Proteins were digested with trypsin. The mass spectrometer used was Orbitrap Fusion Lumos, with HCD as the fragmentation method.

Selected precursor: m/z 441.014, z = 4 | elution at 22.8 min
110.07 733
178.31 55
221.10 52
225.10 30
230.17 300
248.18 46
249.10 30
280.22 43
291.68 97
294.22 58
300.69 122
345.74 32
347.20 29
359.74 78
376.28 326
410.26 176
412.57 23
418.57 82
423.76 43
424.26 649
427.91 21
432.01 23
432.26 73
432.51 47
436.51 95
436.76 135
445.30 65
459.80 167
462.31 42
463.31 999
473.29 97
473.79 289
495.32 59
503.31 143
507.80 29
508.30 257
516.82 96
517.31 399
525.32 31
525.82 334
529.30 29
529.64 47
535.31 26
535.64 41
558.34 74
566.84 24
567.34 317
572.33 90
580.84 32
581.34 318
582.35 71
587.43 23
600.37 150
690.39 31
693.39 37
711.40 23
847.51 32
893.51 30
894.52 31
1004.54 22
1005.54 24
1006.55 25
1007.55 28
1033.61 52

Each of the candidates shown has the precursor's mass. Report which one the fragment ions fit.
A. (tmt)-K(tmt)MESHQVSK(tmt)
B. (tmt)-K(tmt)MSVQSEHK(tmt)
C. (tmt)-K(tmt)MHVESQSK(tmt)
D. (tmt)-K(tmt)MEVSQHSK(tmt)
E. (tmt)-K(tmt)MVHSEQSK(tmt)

The answer is (tmt)-K(tmt)MEVSQHSK(tmt), option D.

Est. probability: 99%
Annotation: Imm-H at 110.07, int HS at 225.10, cleaved tag at 230.17, y3-H2O++ at 291.68, b1++ at 294.22, y3++ at 300.69, b2++ at 359.74, y1+ at 376.28, b3++ at 424.26, precursor-H2O++++ at 436.51, precursor-NH3++++ at 436.76, y2-H2O+ at 445.30, y2+ at 463.31, b4++ at 473.79, b5-H2O++ at 508.30, b5++ at 517.31, b6-H2O++ at 572.33, b6++ at 581.34, y3-H2O+ at 582.35, b1+ at 587.43, y3+ at 600.37, b8++ at 693.39, y4-NH3+ at 711.40, b3+ at 847.51, b5+ at 1033.61